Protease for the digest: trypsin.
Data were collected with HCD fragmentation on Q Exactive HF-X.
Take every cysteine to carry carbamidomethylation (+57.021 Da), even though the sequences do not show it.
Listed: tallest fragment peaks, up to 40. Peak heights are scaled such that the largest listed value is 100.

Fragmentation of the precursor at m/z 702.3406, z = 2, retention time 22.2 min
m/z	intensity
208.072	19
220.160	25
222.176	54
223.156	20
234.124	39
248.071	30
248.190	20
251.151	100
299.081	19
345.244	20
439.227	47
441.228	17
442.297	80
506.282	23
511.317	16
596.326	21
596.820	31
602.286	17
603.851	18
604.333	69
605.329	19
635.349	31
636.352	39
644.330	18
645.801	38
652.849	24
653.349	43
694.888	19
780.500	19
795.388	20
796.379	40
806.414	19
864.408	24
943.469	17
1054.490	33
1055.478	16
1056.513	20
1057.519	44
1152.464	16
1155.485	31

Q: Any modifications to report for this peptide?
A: Yes, report a SILAC label on K7, phosphorylation on S8 and a SILAC label on K12.

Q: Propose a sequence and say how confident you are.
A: {"LSMEDSK(+4.03)S(+79.97)PPPK(+4.03)": 0.98}

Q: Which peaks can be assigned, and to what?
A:
248.19 y2
345.24 y3
442.30 y4
943.47 y8
602.29 y10²⁺
645.80 y11²⁺
795.39 b7
511.32 y5-H3PO4
1054.49 y9-H2O
1055.48 y9-NH3
596.82 y11-H3PO4²⁺
864.41 b8-H3PO4
653.35 p-H3PO4²⁺

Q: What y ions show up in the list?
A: y2, y3, y4, y8, y10 and y11.

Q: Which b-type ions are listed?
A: b7.

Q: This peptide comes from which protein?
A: Regulation of nuclear pre-mRNA domain-containing protein 1B (RPRD1B, Q9NQG5), residues 127 to 138.